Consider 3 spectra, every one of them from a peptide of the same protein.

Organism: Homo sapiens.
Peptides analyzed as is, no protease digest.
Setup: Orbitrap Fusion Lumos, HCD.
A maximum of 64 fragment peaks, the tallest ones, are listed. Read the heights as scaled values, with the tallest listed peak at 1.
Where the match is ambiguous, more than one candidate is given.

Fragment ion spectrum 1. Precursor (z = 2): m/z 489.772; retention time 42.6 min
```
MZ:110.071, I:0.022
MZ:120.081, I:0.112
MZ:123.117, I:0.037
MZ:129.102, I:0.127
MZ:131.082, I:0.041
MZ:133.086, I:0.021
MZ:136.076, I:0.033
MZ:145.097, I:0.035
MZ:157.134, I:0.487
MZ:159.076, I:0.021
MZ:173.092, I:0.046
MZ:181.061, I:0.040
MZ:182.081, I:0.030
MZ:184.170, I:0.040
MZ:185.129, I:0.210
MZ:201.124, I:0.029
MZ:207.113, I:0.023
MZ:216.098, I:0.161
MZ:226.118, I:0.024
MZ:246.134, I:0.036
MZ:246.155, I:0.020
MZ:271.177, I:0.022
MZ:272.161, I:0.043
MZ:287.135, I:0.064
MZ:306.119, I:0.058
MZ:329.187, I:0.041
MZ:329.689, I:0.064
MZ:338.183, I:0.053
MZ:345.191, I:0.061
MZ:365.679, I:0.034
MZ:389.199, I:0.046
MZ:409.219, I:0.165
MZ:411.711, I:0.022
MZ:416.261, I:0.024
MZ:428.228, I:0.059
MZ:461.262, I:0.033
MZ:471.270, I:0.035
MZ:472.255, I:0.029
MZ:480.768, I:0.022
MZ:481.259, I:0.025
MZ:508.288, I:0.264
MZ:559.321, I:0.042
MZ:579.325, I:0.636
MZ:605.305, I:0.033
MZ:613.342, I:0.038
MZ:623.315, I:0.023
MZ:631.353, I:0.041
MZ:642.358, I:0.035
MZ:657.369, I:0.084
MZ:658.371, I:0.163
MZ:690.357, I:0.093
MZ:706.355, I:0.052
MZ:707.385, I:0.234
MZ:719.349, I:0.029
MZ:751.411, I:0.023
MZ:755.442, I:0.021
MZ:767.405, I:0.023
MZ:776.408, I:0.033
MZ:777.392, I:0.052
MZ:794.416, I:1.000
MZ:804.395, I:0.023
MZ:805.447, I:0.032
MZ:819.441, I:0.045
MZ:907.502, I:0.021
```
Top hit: ALSQAVARY (confidence 99%)
Fragment assignments: 794.416 -> y7 | 579.325 -> y5 | 157.134 -> a2 | 508.288 -> y4 | 707.385 -> y6 | 185.129 -> b2 | 409.219 -> y3 | 216.098 -> SQ internal | 690.357 -> y6-NH3 | 287.135 -> SQA internal | 338.183 -> y2 | 777.392 -> y7-NH3 | 389.199 -> y7-NH3^2 | 272.161 -> b3 | 246.134 -> y4-NH3^2 | 776.408 -> y7-H2O | 136.076 -> imm. Y | 182.081 -> y1 | 201.124 -> LS internal | 481.259 -> prec-NH3^2 | 480.768 -> prec-H2O^2 | 907.502 -> y8

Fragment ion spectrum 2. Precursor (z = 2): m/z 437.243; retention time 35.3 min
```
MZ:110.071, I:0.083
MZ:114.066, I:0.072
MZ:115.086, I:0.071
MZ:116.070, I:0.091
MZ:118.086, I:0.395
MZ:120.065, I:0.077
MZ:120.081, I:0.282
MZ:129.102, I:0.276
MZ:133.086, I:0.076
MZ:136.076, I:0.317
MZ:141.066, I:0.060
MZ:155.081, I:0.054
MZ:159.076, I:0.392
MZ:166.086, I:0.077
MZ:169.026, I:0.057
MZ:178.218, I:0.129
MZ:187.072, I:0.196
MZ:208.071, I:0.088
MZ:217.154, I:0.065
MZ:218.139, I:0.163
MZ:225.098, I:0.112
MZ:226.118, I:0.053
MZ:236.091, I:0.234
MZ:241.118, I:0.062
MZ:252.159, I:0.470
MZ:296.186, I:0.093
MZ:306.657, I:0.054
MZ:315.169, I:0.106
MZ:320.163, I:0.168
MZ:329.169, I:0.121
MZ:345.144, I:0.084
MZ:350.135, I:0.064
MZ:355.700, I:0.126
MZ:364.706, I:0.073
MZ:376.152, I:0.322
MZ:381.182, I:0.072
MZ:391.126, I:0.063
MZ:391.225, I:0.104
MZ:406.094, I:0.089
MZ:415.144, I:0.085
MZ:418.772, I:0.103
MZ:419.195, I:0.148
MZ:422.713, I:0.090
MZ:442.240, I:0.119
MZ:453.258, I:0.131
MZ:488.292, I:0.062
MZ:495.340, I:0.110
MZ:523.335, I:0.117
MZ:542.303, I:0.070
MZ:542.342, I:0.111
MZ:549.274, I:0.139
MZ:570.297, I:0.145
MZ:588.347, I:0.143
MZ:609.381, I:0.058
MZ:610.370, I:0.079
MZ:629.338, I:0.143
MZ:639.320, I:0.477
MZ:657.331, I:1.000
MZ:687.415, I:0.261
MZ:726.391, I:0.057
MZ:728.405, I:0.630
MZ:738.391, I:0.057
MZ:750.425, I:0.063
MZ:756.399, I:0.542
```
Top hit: DAVRQSVV (confidence 99%)
Fragment assignments: 657.331 -> b6 | 728.405 -> a7 | 756.399 -> b7 | 639.320 -> b6-H2O | 118.086 -> y1 | 159.076 -> a2 | 687.415 -> y6 | 187.072 -> b2 | 320.163 -> b6-H2O^2 | 570.297 -> b5 | 629.338 -> a6 | 588.347 -> y5 | 329.169 -> b6^2 | 442.240 -> b4 | 315.169 -> QSV internal | 542.303 -> a5 | 217.154 -> y2 | 738.391 -> b7-H2O

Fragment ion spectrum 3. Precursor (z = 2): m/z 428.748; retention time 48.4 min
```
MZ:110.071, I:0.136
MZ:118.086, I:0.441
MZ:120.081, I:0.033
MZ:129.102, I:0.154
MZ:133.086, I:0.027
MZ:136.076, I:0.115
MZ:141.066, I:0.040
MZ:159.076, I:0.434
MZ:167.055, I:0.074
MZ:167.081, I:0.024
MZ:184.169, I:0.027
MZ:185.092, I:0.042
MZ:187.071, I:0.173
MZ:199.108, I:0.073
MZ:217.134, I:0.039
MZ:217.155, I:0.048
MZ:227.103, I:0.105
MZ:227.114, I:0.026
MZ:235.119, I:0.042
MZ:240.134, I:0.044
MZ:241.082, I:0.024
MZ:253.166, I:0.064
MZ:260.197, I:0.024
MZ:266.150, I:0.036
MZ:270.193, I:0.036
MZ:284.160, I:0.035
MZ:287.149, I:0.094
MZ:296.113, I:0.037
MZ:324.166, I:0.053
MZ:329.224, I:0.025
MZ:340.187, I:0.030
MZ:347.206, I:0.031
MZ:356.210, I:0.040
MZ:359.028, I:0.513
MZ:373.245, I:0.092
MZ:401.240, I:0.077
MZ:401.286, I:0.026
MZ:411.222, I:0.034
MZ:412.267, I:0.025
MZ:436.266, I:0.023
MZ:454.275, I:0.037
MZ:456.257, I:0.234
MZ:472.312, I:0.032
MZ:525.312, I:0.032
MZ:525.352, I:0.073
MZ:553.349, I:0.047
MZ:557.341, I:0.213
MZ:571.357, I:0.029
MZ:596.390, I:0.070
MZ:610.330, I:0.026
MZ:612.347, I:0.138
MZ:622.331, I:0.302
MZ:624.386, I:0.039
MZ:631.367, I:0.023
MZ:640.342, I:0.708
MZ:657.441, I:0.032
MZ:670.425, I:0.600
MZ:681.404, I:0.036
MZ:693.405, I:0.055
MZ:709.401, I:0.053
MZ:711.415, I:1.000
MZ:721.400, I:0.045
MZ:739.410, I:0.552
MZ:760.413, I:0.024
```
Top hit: DALRPSVV (confidence 99%)
Fragment assignments: 711.415 -> a7 | 640.342 -> b6 | 670.425 -> y6 | 739.410 -> b7 | 118.086 -> y1 | 159.076 -> a2 | 622.331 -> b6-H2O | 456.257 -> b4 | 557.341 -> y5 | 187.071 -> b2 | 612.347 -> a6 | 401.240 -> y4 | 217.155 -> y2 | 721.400 -> b7-H2O | 185.092 -> PS internal | 454.275 -> LRPS internal | 270.193 -> LR internal | 266.150 -> PSV-H2O internal | 284.160 -> PSV internal | 167.081 -> PS-H2O internal

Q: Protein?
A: Stalled ribosome sensor GCN1 (GCN1, Q92616).